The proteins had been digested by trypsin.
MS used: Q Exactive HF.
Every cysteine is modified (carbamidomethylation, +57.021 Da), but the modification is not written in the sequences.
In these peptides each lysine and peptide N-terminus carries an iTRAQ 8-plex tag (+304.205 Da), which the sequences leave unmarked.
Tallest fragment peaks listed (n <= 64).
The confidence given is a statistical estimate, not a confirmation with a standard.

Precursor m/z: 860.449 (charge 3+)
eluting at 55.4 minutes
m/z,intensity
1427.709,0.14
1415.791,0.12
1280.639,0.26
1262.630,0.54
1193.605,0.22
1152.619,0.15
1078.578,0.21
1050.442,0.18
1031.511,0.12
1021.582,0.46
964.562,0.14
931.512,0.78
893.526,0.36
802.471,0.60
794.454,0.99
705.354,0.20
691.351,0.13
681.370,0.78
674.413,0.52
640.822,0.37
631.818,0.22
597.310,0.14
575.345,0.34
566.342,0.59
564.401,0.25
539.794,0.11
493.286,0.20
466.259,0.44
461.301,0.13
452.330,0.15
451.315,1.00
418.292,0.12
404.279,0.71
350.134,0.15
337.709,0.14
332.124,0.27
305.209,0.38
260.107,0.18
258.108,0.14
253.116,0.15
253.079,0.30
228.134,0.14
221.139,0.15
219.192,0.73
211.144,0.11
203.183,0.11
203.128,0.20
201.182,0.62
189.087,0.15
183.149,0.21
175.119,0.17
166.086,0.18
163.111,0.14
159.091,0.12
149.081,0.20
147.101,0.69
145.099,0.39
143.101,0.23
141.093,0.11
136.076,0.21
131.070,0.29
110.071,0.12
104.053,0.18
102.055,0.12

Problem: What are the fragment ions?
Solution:
mz,ion
451.32,y1
566.34,y2
681.37,y3
794.45,y4
893.53,y5
964.56,y6
1021.58,y7
1152.62,y8
404.28,b1
461.30,b2
575.35,b3
674.41,b4
802.47,b5
931.51,b6
1078.58,b7
1193.61,b8
1280.64,b9
1427.71,b10
1262.63,b9-H2O
228.13,int(VQ)
258.11,int(QE)
260.11,int(MGA)
332.12,int(FDS-H2O)
350.13,int(FDS)
102.06,E immonium
104.05,M immonium
305.21,cleaved tag

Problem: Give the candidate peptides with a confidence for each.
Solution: VGNVQEFDSFMGAVIDDK (very strong, 99%)

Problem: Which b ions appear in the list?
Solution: b1, b2, b3, b4, b5, b6, b7, b8, b9 and b10.

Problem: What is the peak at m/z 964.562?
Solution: m/z 964.562 is identified as y6, representing the last 6 residues (AVIDDK), charge 1+.

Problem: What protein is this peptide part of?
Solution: Multifunctional fusion protein (P5CDh, A0A3Q9QX36), residues 382 to 399 (not unique: other genes encoding it, 1).